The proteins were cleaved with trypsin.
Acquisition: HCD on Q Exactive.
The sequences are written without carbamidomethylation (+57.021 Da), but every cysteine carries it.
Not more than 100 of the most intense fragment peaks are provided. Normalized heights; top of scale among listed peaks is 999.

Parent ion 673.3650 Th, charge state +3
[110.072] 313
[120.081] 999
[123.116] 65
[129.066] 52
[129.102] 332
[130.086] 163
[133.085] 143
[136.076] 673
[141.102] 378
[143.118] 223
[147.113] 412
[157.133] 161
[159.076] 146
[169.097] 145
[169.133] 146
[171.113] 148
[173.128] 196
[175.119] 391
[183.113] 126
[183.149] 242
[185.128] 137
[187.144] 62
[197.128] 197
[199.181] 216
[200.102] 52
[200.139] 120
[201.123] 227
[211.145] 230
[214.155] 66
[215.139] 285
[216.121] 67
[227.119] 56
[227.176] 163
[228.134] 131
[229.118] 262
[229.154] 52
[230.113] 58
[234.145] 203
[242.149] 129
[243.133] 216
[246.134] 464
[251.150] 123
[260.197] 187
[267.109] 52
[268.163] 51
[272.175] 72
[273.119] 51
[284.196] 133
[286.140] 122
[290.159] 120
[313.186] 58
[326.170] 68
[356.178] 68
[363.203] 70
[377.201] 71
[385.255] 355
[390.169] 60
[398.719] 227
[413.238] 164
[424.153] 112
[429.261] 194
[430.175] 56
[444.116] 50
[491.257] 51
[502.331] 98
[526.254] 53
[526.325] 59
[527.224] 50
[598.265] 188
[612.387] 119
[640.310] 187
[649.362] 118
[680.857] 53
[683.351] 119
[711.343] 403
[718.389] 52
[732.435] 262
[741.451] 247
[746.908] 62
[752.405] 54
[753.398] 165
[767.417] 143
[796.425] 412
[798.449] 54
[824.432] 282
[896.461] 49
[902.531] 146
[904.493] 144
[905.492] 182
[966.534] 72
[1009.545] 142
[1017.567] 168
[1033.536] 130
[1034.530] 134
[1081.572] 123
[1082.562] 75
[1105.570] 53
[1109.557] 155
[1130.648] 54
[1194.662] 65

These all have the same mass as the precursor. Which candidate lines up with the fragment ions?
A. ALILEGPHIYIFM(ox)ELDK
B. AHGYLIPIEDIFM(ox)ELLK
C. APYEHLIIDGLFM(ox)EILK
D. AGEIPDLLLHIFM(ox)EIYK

Best fit: C

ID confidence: fairly high, 90%
Interpreted peaks: 110.072 (immonium H); 120.081 (immonium F); 129.102 (y1-H2O); 130.086 (y1-NH3); 136.076 (immonium Y); 141.102 (a2); 147.113 (y1); 169.097 (b2); 187.144 (y3++); 260.197 (y2); 286.140 (internal-IDG); 356.178 (b6++); 390.169 (internal-PYE); 398.719 (y6++); 424.153 (internal-FM(ox)E); 430.175 (internal-YEH); 502.331 (y4); 527.224 (internal-PYEH); 598.265 (b5); 640.310 (internal-PYEHL); 649.362 (y5); 683.351 (a6); 711.343 (b6); 732.435 (y6-CH4SO); 753.398 (internal-PYEHLI); 796.425 (y6); 824.432 (b7); 902.531 (y8-CH4SO); 966.534 (y8); 1009.545 (parent++); 1017.567 (y9-CH4SO); 1034.530 (b9-H2O); 1081.572 (y9); 1109.557 (b10); 1130.648 (y10-CH4SO); 1194.662 (y10)